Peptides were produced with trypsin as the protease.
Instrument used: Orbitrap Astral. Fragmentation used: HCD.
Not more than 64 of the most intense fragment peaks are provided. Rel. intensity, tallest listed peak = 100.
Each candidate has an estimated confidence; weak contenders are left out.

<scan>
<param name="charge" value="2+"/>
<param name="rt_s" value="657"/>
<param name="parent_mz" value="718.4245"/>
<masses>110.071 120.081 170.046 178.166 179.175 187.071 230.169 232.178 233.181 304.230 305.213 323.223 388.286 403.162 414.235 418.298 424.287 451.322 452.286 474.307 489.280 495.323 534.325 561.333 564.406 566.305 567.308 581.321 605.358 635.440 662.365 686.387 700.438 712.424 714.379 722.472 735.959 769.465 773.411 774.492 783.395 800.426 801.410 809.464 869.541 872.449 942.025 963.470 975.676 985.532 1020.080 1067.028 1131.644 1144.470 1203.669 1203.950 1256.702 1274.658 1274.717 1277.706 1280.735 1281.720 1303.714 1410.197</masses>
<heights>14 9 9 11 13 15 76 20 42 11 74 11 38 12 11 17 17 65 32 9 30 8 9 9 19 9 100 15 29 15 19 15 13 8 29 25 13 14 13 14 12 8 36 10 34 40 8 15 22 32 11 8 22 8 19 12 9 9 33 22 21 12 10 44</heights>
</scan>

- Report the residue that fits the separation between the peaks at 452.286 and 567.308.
  Delta = 115.022; match: aspartate (D) (residue mass 115.027).

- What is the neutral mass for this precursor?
  The calculation (m/z − 1.00728) × 2 returns 1434.834 Da.

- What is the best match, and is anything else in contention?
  {"[TMTpro]-FDFSALK[TMTpro]": "99%"}

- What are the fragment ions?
  567.308: b2 | 305.213: cleaved tag | 451.322: y1 | 872.449: b5 | 801.410: b4 | 869.541: y5 | 452.286: b1 | 985.532: b6 | 714.379: b3 | 722.472: y4 | 564.406: y2 | 424.287: a1 | 686.387: a3 | 635.440: y3 | 773.411: a4 | 783.395: b4-H2O | 120.081: imm(F)

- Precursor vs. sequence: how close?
  Calculation gives m/z 718.4257, hence an error of -1.6 ppm.

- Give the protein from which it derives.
  Phosphoglucomutase-1 (PGM1, P36871), residues 203 to 209.

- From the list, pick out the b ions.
  b1, b2, b3, b4, b5 and b6.

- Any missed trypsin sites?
  None were missed.